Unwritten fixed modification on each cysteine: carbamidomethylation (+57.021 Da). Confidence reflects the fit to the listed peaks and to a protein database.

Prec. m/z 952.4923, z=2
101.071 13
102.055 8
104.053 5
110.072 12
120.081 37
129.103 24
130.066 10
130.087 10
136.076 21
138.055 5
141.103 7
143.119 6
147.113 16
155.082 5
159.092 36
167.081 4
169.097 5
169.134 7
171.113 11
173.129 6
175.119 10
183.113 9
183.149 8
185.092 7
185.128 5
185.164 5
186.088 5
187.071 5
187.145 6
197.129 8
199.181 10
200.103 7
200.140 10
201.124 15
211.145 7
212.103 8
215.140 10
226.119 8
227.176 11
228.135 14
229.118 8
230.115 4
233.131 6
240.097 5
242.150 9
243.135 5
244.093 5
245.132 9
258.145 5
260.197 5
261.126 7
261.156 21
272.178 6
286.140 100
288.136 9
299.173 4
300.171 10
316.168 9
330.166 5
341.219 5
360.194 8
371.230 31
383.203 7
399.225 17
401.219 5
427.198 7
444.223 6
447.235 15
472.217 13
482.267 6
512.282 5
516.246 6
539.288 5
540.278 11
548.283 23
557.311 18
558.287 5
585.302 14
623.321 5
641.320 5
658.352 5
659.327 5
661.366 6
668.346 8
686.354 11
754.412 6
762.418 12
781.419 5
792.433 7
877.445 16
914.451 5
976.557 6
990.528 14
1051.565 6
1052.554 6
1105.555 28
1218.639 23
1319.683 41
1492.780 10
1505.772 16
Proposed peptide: LGDLWTLDIDTLTWNK - 99%
Modifications: none | Calculated monoisotopic mass: 1902.9727 Da | Protein: Host cell factor 1 (HCFC1, P51610) | Residues: 229-244 | Precursor neutral mass: 1902.970 Da
Peak assignments: 147.11 [y1] | 261.16 [y2] | 447.24 [y3] | 548.28 [y4] | 661.37 [y5] | 762.42 [y6] | 877.45 [y7] | 990.53 [y8] | 1105.56 [y9] | 1218.64 [y10] | 1319.68 [y11] | 1505.77 [y12] | 171.11 [b2] | 286.14 [b3] | 399.23 [b4] | 585.30 [b5] | 686.35 [b6] | 129.10 [y1-H2O] | 130.09 [y1-NH3] | 668.35 [b6-H2O] | 781.42 [b7-H2O] | 143.12 [a2] | 258.15 [a3] | 371.23 [a4] | 557.31 [a5] | 187.15 [internal TL-CO] | 197.13 [internal TL-H2O] | 201.12 [internal DL-CO] | 215.14 [internal TL] | 229.12 [internal DL] | 272.18 [internal LW-CO] | 288.14 [internal WT] | 300.17 [internal LW] | 330.17 [internal TLD] | 401.22 [internal LWT] | 472.22 [internal GDLW] | 516.25 [internal DLWT] | 159.09 [immonium W]

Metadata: Sampled organism(s): Homo sapiens. Recorded for this sample: material: cells; extract: HLA class I bound peptides (immunoprecipitation); fraction: SCX fraction 2. The technique used to fragment the peptides was HCD.